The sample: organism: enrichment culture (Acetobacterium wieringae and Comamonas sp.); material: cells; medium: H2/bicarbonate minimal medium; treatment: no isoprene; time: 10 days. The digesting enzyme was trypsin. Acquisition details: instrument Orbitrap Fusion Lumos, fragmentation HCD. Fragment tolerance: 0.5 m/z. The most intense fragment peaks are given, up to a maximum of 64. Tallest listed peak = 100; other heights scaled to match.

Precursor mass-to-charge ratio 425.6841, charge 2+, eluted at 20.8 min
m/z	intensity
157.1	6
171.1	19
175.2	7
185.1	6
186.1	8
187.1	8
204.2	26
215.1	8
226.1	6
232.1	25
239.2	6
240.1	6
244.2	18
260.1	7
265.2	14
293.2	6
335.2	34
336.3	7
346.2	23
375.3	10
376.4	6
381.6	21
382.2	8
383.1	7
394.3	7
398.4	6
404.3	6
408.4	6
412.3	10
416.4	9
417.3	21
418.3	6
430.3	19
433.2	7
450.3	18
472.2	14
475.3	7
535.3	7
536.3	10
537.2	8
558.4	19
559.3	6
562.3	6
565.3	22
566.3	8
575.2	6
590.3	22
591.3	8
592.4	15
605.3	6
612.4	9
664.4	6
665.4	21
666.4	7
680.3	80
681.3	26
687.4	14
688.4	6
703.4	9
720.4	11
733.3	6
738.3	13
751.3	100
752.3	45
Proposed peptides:
#1 VADDDMGK (0.99)
Theoretical neutral mass: 849.3538 Da
Precursor error: -0.2 ppm
Intensity explained: 44%
Bonds covered: 6 of 7
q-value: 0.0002
Ion assignments: 171.1 b2; 186.1 y2-18; 187.1 y2-17; 204.2 y2; 335.2 y3; 433.2 y4-17; 450.3 y4; 565.3 y5; 566.3 y5 13C; 680.3 y6; 681.3 y6 13C; 733.3 y7-18; 751.3 y7; 752.3 y7 13C